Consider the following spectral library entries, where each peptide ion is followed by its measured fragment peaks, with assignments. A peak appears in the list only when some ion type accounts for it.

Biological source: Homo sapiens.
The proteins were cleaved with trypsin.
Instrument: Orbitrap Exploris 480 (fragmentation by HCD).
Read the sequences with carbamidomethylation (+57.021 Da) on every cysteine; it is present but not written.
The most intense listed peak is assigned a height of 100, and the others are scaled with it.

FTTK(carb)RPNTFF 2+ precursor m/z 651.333
120.0805 100 "immonium F",
166.0855 19 "y1",
221.1280 40 "a2",
231.1129 6 "b2-H2O",
249.1238 22 "b2",
313.1531 19 "y2",
486.2554 7 "b8-H2O 2+",
495.2586 9 "b8 2+",
560.2928 6 "b9-NH3 2+",
625.3023 10 "y5",
642.3301 8 "precursor-H2O 2+",
659.3745 6 "b5-H2O",
677.3708 7 "b5",
781.3992 15 "y6",
888.4763 16 "b7",
952.5034 7 "y7",
972.4910 16 "b8-NH3",
989.5195 16 "b8",
1036.5249 14 "y8-NH3",
1053.5460 27 "y8",
1136.5924 5 "b9",
1137.5785 8 "y9-NH3",
1154.6108 7 "y9"
P(correct): 90%

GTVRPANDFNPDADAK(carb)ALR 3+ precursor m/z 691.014
120.0805 66 "immonium F",
131.0809 5 "a2",
159.0755 7 "b2",
169.0960 5 "int PA",
175.1183 12 "y1",
185.0910 5 "int PD-CO",
213.0866 19 "int PD",
235.1057 6 "int DF-CO",
240.1313 4 "b3-H2O",
262.1183 8 "int FN",
263.1003 4 "int DF",
284.1228 8 "int PDA",
359.2382 10 "y3",
398.1655 8 "int PAND",
399.1504 6 "int PDAD",
406.2026 13 "b8 2+",
414.2442 19 "b4",
470.7373 5 "b9-H2O 2+",
471.2292 5 "b9-NH3 2+",
479.7448 13 "b9 2+",
491.2531 7 "y9-H2O 2+",
491.7501 17 "y9-NH3 2+",
500.2640 58 "y9 2+",
528.2457 12 "b10-NH3 2+",
530.3404 9 "y4",
536.7592 13 "b10 2+",
557.2861 6 "y10 2+",
582.3292 5 "b6",
584.3481 6 "y5-NH3",
601.3791 17 "y5",
634.2836 12 "b12-NH3 2+",
659.2782 6 "int PANDFN",
696.3721 9 "b7",
699.3721 5 "y6-NH3",
716.4028 21 "y6",
770.4064 9 "y7-NH3",
787.4396 33 "y7",
811.4031 100 "b8",
885.4373 7 "y8-NH3",
902.4681 24 "y8",
941.4418 4 "b9-NH3",
958.4756 47 "b9",
981.5175 6 "y9-H2O",
982.4985 29 "y9-NH3",
999.5187 81 "y9",
1055.4893 8 "b10-NH3",
1072.5160 73 "b10",
1096.5305 4 "y10-NH3",
1113.5604 8 "y10"
P(correct): 90%

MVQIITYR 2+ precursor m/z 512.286
175.1190 21 "y1",
203.1208 87 "a2",
214.1553 5 "int QI-CO",
228.1343 12 "int VQ",
231.1164 25 "b2",
242.1501 5 "int QI",
338.1818 7 "y2",
359.1728 26 "b3",
388.2268 37 "y6-H2O 2+",
439.2281 31 "y3",
472.2567 5 "b4",
552.3146 56 "y4",
665.3963 71 "y5",
775.4525 7 "y6-H2O",
776.4303 16 "y6-NH3",
793.4549 100 "y6",
892.5282 15 "y7"
P(correct): 99%

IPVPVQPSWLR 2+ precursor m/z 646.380
169.1329 16 "int PV-CO",
183.1482 10 "a2",
197.1273 16 "int PV",
211.1434 34 "b2",
310.2115 13 "b3",
325.1849 11 "int PVQ",
393.7147 3 "y6 2+",
491.7764 47 "y8 2+",
541.3101 7 "y9 2+",
589.8386 8 "y10 2+",
634.3956 2 "b6",
658.3645 24 "y5",
786.4232 16 "y6",
885.4908 10 "y7",
982.5437 100 "y8",
1081.6140 18 "y9",
1178.6600 6 "y10"
P(correct): 99%